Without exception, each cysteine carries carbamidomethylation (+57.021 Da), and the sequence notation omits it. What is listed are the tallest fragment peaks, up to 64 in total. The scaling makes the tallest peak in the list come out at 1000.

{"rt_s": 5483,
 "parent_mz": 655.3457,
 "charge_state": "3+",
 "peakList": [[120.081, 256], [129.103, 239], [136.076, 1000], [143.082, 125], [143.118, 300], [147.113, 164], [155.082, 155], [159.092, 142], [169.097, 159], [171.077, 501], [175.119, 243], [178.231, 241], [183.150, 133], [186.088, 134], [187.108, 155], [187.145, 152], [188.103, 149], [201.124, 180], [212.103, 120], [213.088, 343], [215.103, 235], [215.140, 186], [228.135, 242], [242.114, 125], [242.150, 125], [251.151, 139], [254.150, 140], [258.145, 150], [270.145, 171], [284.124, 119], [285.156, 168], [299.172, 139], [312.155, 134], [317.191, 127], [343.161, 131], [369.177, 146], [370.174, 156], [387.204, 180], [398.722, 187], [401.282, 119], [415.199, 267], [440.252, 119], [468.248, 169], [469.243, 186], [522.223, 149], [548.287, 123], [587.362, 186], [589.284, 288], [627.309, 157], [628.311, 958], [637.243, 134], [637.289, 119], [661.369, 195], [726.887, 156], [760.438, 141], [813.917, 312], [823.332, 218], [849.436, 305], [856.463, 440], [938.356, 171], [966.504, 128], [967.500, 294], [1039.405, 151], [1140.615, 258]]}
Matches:
#1 VDINAPDVGVQGPDWHLK(+4) 85%
Formula: C88H130[2H]4N24O27; Theoretical neutral mass: 1963.0101 Da; Precursor error: +2.6 ppm; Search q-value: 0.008; Taxon: Homo sapiens; Measured neutral mass: 1963.015 Da; Stretches of unproven order: V1-D2, I3-V8, G9-Q11, G12-D14, H16-K18
Fragment annotation:
856.46 y7
967.50 y8-NH3
1140.62 y10
215.10 b2
587.36 y4
187.11 a2
159.09 W immonium
966.50 y8-H2O
401.28 y3

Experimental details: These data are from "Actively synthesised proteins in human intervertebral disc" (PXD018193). Species of origin: Homo sapiens. Conditions of this sample: material: annulus fibrosus; clinical group: adolescent idiopathic scoliosis (young, non-degenerated); treatment: ex vivo explant culture with heavy arginine and lysine in hypoxia (1% oxygen); time: 7 days; medium: arginine- and lysine-free alpha-MEM with 10% dialysed FBS, Arg6 and Lys4. Proteolysis: trypsin. Tandem mass spectra were obtained on Orbitrap Fusion Lumos by means of HCD fragmentation.